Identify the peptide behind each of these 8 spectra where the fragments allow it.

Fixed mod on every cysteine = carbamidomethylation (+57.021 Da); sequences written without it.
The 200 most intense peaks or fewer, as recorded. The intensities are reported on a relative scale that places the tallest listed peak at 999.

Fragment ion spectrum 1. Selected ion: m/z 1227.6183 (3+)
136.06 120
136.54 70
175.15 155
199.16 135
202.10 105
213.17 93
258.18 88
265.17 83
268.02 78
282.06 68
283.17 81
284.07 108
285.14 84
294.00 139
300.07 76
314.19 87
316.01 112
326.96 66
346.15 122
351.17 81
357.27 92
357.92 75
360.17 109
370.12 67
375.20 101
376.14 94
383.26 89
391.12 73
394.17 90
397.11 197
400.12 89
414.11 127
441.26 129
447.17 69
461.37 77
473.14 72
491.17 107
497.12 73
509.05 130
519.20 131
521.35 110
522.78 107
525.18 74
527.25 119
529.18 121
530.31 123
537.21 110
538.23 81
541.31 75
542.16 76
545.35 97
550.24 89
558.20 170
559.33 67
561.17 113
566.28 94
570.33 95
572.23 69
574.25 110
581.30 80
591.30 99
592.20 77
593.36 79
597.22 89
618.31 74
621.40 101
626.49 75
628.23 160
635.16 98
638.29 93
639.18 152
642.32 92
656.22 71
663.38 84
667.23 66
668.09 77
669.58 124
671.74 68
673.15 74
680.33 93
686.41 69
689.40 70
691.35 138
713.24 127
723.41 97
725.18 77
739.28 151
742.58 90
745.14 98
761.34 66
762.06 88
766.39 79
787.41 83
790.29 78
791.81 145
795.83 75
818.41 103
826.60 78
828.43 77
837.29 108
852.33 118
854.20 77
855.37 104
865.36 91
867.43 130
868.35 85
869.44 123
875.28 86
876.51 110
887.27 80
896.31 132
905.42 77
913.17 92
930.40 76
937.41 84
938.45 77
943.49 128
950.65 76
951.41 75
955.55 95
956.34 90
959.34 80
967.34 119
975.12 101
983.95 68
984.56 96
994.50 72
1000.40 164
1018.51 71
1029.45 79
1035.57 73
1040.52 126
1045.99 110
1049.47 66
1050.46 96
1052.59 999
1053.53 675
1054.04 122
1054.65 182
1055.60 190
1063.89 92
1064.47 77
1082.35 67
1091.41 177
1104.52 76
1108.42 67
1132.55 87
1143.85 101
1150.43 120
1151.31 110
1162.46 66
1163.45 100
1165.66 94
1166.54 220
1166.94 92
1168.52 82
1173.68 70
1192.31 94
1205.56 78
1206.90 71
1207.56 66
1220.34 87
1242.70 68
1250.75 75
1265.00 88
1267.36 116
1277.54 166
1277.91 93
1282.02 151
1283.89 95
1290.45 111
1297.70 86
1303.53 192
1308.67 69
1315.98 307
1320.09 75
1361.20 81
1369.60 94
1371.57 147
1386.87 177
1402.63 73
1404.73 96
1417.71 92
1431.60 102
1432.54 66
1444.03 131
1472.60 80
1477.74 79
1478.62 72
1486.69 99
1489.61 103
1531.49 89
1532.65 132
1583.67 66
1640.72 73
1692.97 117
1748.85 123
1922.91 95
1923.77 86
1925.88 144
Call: not identified

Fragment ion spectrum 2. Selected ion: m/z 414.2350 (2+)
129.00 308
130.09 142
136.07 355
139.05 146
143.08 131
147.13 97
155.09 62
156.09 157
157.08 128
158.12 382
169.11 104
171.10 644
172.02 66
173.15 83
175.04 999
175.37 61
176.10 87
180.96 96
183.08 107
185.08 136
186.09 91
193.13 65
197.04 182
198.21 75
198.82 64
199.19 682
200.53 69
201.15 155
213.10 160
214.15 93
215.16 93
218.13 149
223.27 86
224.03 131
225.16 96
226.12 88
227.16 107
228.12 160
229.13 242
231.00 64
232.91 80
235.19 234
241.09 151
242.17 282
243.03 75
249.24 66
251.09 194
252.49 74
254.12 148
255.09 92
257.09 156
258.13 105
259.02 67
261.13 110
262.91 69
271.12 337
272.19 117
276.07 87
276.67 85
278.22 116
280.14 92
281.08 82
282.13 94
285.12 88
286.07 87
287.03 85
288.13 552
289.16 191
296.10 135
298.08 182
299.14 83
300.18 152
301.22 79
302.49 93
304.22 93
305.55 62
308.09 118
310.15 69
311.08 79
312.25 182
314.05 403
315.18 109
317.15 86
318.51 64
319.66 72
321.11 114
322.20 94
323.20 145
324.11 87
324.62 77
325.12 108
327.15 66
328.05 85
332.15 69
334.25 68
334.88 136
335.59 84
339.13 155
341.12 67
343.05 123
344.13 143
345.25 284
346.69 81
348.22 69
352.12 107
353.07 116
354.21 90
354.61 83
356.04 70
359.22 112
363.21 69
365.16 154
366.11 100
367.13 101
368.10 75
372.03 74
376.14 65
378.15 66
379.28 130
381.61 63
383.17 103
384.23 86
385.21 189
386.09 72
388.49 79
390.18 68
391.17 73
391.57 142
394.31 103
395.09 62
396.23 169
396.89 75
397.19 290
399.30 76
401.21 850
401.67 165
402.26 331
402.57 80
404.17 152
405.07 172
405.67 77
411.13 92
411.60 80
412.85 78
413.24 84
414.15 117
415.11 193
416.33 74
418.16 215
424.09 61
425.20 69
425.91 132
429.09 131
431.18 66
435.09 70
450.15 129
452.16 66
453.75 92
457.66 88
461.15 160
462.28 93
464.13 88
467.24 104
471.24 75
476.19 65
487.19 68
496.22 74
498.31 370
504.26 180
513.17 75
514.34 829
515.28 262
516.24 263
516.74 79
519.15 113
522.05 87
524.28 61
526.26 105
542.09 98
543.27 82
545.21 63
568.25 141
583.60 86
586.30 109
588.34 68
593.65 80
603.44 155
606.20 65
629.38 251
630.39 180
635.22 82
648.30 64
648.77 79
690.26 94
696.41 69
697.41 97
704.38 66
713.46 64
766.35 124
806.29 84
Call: no reliable match

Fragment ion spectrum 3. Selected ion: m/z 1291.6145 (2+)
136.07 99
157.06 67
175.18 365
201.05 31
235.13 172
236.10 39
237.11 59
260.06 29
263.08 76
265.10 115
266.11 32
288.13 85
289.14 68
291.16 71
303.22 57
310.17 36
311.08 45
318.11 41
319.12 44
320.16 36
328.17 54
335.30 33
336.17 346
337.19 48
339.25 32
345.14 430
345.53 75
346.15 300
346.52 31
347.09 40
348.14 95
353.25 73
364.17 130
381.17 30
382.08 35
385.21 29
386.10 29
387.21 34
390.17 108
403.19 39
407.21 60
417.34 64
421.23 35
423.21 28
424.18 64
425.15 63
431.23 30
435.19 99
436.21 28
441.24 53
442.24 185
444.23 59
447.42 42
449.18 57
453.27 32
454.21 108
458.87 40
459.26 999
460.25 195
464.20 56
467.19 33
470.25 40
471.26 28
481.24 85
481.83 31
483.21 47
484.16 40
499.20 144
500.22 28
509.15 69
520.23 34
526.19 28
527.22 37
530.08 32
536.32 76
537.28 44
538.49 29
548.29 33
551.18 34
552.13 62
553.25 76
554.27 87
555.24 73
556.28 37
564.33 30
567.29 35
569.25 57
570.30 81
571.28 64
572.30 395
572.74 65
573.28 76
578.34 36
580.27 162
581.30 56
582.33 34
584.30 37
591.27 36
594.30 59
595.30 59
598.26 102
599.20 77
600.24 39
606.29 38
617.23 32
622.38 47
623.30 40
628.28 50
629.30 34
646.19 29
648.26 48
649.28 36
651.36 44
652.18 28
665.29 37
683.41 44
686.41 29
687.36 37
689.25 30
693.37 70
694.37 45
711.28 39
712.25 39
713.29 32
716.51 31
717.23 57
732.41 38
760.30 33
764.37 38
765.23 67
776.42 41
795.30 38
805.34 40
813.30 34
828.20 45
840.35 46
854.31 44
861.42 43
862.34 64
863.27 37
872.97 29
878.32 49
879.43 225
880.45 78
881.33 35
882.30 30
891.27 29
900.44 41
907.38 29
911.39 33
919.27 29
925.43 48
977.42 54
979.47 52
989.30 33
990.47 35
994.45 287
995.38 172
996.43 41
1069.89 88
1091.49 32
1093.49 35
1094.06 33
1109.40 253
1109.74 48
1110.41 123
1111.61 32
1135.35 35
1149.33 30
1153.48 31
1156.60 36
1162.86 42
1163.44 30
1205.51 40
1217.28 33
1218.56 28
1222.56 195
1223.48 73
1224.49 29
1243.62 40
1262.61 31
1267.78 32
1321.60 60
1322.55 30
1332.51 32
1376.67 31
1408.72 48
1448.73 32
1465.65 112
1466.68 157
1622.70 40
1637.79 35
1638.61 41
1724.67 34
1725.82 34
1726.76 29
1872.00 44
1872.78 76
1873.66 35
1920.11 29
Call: not identified

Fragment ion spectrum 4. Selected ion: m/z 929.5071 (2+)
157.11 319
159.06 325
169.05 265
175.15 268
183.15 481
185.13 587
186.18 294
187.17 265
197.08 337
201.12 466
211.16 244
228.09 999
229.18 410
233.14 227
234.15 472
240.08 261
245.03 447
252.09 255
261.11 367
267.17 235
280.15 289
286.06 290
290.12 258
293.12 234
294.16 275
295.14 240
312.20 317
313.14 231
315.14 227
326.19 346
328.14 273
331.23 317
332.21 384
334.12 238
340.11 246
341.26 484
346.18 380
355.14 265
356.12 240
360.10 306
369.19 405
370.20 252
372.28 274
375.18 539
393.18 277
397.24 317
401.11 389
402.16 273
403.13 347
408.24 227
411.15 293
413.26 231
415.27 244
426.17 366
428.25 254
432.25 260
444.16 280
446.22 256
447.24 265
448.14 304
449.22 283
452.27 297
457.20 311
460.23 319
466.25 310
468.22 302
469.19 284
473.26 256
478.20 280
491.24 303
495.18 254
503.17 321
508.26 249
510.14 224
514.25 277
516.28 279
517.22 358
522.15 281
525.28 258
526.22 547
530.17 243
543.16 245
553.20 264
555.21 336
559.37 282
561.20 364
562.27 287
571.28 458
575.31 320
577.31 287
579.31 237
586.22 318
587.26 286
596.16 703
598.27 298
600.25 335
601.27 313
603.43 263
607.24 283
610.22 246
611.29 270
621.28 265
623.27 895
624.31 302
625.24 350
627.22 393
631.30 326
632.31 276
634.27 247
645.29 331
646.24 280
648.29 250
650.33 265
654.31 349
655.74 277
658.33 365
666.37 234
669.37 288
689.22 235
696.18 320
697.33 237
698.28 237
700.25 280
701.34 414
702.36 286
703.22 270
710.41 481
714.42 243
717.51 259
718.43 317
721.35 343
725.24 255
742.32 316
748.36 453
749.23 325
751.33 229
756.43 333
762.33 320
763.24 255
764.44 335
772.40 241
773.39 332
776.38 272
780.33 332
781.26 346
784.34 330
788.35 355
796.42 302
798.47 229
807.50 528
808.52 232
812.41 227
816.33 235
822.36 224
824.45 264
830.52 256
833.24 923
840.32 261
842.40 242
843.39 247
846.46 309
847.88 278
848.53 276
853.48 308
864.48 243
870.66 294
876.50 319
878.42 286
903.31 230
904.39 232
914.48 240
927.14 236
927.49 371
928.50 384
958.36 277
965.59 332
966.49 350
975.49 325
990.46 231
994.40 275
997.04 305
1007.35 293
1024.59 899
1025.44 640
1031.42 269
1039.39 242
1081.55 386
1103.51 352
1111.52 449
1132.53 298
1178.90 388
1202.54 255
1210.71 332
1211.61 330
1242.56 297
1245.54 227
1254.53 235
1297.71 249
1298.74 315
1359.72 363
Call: LNFWSVSPPLSLDALAK
Certainty: 0.90
Runners-up: none
Source protein: GTPase HflX (hflX, Q10X14)
Identified fragments:
Imm-W	159.06
b2-NH3	211.16
b2	228.09
y3	331.23
b3	375.18
y5	517.22
b4-H2O	543.16
b4	561.20
b5	648.29
y7	717.51
b7-H2O	816.33
y8	830.52
y9	927.49
y10	1024.59
y10+i	1025.44
y11	1111.52
y12	1210.71
y13	1297.71

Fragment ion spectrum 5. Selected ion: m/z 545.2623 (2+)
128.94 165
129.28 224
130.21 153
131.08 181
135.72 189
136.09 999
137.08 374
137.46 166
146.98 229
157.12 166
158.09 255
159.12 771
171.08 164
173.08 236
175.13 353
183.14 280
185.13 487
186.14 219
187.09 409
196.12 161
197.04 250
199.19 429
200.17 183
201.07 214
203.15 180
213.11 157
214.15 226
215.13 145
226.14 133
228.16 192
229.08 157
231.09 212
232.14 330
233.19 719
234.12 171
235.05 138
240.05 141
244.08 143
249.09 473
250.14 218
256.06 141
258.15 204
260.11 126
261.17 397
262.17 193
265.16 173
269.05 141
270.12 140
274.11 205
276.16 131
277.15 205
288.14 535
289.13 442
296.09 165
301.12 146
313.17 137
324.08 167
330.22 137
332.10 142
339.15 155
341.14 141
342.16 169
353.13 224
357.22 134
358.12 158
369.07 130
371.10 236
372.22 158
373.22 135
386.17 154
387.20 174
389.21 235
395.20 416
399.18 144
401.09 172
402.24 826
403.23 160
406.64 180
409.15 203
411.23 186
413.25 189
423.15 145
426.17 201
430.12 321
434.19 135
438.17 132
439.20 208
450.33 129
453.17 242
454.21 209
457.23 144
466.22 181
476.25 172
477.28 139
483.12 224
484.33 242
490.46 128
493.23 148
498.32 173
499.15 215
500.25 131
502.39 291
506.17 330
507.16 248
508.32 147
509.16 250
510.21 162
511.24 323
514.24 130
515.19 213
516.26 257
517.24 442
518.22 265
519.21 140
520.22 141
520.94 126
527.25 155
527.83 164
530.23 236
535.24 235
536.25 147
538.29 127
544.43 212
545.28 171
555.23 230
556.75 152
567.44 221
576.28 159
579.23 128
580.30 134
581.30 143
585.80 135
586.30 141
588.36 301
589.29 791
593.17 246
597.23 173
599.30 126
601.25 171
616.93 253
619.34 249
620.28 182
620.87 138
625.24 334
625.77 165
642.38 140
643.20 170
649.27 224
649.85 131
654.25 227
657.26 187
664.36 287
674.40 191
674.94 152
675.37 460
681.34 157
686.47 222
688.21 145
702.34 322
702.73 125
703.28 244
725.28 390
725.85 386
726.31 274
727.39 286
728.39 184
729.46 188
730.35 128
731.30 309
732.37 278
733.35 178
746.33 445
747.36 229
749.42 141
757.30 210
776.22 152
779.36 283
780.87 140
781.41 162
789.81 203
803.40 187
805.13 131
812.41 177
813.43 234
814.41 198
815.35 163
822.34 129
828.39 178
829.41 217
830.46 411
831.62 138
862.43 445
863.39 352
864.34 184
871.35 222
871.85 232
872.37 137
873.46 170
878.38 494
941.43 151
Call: GDDTLEGGIGR
Certainty: 0.90
Runners-up: none
Source protein: Lipase (Tery_3878, Q10XV8)
Identified fragments:
b2	173.08
y1	175.13
y2	232.14
a3	260.11
b3	288.14
b4-H2O	371.10
b4	389.21
y4	402.24
y4+i	403.23
y6	588.36
b7	688.21

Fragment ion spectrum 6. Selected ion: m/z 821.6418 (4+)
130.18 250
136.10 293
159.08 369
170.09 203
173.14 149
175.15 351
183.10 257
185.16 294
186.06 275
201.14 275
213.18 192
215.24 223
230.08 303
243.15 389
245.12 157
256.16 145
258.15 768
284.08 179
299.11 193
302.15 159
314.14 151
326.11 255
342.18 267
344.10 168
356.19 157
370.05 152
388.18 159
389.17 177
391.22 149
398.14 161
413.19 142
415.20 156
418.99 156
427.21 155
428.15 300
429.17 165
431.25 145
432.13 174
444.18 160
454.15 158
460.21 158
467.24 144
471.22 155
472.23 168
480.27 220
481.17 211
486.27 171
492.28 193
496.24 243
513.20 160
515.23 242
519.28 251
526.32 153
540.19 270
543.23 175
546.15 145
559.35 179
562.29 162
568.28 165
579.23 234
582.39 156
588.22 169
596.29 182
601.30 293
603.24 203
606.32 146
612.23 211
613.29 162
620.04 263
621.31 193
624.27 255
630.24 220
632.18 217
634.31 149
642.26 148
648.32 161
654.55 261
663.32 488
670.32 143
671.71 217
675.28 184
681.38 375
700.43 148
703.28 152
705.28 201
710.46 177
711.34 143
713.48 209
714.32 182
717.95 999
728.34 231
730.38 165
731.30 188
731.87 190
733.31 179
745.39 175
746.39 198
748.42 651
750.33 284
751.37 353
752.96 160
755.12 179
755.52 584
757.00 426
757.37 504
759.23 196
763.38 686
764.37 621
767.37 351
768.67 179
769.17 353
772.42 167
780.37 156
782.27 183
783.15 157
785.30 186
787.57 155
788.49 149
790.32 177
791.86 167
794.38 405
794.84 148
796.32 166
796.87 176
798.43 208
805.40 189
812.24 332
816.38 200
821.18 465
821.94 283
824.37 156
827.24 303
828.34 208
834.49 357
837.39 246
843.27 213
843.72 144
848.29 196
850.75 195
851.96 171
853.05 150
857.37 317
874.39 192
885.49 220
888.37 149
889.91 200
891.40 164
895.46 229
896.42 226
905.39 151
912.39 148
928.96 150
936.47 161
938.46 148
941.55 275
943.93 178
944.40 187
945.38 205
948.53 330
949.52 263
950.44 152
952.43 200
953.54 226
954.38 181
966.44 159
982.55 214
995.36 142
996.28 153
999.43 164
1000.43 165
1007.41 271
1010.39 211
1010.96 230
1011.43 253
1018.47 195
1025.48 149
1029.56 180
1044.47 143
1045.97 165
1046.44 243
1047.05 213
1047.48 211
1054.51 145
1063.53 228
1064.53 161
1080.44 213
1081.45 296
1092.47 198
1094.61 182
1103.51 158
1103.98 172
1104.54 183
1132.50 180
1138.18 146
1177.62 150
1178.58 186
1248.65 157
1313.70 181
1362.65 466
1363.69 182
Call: unassigned

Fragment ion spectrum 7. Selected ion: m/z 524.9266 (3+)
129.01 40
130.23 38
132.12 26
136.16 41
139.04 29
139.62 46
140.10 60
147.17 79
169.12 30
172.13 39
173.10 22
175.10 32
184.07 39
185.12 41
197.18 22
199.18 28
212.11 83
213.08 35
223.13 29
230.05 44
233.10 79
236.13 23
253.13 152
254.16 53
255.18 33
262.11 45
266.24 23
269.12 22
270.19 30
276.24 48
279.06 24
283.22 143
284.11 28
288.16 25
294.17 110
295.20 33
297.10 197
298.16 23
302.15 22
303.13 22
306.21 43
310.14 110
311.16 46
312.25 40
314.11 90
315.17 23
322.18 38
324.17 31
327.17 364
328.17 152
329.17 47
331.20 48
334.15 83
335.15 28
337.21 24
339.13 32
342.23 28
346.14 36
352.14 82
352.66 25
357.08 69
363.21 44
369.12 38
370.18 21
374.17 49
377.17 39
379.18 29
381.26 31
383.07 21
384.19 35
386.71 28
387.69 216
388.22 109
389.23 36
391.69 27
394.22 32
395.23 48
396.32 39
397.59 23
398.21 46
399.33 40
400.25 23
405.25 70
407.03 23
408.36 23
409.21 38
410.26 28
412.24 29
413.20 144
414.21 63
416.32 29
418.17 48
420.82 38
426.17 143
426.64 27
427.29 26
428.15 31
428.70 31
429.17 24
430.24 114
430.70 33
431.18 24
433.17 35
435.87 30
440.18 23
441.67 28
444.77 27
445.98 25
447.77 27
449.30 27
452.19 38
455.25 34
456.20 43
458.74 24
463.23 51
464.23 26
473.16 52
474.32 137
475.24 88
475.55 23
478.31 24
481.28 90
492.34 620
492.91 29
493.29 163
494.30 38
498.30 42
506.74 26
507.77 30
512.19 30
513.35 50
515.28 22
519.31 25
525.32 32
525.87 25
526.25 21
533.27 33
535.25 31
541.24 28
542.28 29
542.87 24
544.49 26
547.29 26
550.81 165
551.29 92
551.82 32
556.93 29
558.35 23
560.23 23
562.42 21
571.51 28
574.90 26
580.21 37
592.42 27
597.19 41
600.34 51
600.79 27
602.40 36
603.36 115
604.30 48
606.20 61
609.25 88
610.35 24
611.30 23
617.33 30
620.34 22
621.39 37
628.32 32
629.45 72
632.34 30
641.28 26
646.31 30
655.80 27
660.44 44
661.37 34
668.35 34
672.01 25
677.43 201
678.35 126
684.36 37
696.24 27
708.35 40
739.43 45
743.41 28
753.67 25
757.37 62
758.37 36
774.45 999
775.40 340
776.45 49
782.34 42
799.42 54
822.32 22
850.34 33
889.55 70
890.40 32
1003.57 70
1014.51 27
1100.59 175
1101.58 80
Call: unidentified

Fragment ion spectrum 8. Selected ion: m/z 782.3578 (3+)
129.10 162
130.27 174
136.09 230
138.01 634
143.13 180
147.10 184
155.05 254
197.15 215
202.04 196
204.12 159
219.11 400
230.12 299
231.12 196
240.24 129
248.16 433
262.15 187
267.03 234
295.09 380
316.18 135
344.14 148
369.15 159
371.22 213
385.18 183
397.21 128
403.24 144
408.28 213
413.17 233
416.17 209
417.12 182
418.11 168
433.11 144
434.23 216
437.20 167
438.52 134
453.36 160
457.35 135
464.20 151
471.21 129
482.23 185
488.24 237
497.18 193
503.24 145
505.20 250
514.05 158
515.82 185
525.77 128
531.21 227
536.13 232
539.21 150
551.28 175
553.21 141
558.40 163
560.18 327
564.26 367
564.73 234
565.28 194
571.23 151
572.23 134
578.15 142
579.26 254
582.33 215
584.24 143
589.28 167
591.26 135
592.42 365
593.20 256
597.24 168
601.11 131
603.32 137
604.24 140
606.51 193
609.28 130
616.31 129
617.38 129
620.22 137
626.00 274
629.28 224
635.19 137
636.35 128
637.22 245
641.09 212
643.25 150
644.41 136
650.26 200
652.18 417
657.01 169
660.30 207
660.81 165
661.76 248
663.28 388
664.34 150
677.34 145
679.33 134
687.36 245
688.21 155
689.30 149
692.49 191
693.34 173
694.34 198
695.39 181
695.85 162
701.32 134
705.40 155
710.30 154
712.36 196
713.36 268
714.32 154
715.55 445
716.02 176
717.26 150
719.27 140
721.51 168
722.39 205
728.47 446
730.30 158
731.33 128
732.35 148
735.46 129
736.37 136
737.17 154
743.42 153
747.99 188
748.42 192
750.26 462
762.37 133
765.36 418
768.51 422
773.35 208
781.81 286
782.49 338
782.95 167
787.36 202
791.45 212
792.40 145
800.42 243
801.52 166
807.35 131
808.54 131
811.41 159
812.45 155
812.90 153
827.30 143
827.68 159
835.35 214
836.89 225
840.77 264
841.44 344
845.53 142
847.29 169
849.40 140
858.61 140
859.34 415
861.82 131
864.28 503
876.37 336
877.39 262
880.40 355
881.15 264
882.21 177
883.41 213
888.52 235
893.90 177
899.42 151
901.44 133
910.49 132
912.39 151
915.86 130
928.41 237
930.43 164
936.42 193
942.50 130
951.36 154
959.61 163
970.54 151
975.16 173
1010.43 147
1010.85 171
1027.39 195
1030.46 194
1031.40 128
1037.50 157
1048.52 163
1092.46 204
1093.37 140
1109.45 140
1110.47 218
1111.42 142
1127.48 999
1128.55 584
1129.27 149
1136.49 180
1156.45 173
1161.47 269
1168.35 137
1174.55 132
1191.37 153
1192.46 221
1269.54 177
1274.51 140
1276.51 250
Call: no reliable match

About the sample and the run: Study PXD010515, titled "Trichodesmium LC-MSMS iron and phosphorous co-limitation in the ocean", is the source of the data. The sample originates from Trichodesmium erythraeum IMS101. Sample conditions: strain: IMS101. Enzyme: trypsin. Acquisition was done on Orbitrap Fusion. Expect fragment mass errors of up to 0.5 m/z.